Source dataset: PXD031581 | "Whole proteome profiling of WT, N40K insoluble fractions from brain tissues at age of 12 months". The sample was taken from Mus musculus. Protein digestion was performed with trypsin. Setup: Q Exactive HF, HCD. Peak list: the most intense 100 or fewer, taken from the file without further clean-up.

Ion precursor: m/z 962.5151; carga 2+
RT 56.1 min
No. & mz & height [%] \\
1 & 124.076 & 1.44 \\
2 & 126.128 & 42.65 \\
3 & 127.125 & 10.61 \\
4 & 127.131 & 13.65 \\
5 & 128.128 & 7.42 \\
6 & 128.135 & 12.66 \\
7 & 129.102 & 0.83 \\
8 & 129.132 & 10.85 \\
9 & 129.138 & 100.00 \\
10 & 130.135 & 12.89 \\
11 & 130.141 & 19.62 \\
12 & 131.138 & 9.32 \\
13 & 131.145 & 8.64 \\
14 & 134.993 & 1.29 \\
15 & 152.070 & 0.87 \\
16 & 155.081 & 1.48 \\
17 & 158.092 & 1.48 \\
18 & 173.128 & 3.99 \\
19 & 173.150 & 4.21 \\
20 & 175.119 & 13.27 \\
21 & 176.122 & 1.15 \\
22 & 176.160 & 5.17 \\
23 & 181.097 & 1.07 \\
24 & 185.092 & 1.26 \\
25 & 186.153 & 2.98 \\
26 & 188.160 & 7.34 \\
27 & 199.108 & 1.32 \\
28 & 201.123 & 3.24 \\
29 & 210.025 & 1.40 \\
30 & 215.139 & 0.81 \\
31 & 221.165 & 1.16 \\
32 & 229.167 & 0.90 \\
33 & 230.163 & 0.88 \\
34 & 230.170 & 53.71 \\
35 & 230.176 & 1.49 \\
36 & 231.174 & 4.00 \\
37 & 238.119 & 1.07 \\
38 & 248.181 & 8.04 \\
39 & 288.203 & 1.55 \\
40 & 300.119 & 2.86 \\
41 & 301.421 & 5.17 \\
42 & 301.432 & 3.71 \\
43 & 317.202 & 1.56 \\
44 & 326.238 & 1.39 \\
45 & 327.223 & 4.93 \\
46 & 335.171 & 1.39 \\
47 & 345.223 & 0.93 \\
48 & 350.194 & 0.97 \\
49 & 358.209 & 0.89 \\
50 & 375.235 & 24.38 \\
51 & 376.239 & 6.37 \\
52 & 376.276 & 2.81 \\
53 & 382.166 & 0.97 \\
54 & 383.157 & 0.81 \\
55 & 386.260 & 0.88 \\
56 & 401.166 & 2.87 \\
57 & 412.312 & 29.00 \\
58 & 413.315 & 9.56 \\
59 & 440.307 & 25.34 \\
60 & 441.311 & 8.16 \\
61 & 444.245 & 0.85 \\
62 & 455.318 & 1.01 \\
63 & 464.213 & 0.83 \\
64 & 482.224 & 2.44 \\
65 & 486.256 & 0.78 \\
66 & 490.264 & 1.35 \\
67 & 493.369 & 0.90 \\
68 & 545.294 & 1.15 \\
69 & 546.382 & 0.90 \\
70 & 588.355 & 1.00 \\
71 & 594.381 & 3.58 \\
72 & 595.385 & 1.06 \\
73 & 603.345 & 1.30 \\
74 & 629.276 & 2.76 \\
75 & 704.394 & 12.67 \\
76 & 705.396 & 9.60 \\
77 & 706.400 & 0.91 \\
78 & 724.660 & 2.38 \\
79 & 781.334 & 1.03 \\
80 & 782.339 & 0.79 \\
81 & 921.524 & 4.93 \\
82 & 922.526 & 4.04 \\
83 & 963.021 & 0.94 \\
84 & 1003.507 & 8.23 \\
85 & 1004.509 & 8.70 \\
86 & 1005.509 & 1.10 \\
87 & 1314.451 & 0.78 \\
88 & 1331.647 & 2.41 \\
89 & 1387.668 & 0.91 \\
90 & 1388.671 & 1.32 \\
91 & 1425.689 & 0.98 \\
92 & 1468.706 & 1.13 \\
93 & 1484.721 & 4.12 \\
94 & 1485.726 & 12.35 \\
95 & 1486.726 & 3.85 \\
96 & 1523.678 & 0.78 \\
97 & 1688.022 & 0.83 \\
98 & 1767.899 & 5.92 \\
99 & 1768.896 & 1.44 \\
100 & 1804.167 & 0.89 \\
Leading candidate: (tmt)-PLPGPTEPSDTLDSIR
Chance of being right: 99%
Modified residues: a TMT 6/10/11-plex tag on the N-terminus
Molecular formula: C81[13C]4H139N20[15N]O29
Theoretical neutral mass: 1923.0152 Da
Precursor error: +0.2 ppm
Share of listed intensity explained: 83%
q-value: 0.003
From protein: Smoothelin (Smtn, Q921U8)
Protein positions: 265-280
Species: Mus musculus
Assignments: y1 (175.119), y2 (288.203), y3 (375.235), y4 (490.264), y5 (603.345), y6 (704.394), y9 (1003.507), y13 (1387.668), y14 (1484.721), b1 (327.223), b2 (440.307), b4 (594.381), b7 (921.524), y1-NH3 (158.092), y3-NH3 (358.209), a2 (412.312), int(PG) (155.081), int(SI-CO) (173.128), int(PT-H2O) (181.097), int(PS) (185.092), int(PT) (199.108), int(SI) (201.123), int(TL) (215.139), int(PSD) (300.119), int(PSDT) (401.166), int(PGPTE) (482.224), int(PSDTLD) (629.276), cleaved tag (230.170), tag reporter (126.128), tag reporter (127.125), tag reporter (127.131), tag reporter (128.128), tag reporter (128.135), tag reporter (129.132), tag reporter (129.138), tag reporter (130.135), tag reporter (130.141), tag reporter (131.138), tag reporter (131.145), y1 isotope (176.122), cleaved tag isotope (231.174), y3 isotope (376.239), a2 isotope (413.315), b2 isotope (441.311), b4 isotope (595.385), y6 isotope (705.396), y6 2nd isotope (706.400), b7 isotope (922.526), y9 isotope (1004.509), y9 2nd isotope (1005.509), y13 isotope (1388.671)